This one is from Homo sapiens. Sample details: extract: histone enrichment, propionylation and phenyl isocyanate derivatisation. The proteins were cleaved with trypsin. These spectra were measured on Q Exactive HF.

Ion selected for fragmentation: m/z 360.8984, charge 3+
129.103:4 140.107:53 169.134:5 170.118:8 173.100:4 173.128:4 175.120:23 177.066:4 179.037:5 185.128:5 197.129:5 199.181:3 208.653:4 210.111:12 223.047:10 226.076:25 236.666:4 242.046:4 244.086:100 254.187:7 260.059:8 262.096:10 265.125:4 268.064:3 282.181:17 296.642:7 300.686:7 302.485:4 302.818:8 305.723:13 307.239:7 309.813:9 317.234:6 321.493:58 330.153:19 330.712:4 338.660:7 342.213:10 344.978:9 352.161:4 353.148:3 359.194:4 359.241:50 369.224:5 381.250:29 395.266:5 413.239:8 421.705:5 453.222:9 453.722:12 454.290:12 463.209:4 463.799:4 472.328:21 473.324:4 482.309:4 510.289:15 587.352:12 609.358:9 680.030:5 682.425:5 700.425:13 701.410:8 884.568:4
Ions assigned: 169.134 [a2], 175.120 [y1], 197.129 [b2], 236.666 [y3(2+)], 342.213 [y2-NH3], 359.241 [y2], 381.250 [b3], 395.266 [int(PK[Propionyl]L)], 413.239 [int(K[Propionyl]LD)], 472.328 [y3], 482.309 [y7-H2O(2+)], 510.289 [int(PK[Propionyl]LD)], 587.352 [y4], 609.358 [b5], 682.425 [y5-H2O]
Possible peptides:
  VPK[Propionyl]LDLK[Propionyl]R, strong
Mods: propionylation on K3 and propionylation on K7
Theoretical neutral mass: 1079.6703 Da
Mass error: +2.9 ppm
Backbone bonds with an ion: 6 of 7
Organism: Homo sapiens
Residues whose order the peaks leave open: V1-P2